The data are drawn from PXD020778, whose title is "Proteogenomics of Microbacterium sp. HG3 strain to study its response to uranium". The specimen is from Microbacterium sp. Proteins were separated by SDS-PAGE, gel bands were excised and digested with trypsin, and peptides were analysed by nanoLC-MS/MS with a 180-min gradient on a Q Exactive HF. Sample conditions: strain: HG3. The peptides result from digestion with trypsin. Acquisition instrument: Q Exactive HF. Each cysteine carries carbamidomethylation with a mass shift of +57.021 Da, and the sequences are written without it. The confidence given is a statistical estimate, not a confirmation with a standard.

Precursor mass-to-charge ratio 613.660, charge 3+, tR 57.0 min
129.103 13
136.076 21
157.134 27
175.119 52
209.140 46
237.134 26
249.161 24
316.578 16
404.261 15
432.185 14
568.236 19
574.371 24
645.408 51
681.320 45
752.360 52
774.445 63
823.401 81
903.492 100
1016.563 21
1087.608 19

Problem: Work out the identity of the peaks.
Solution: y1 175.119, a2 209.140, b2 237.134, y3 404.261, b5 568.236, y5 574.371, y6 645.408, b6 681.320, b7 752.360, y7 774.445, b8 823.401, y8 903.492, y9 1016.563, y10 1087.608

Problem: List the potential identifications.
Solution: HVSDELAAIEEAGLTKR
Confidence: confident, 99%

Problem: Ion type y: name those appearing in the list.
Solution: y1, y3, y5, y6, y7, y8, y9 and y10.

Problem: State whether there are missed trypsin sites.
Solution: No cut occurred after K16, so the count is 1.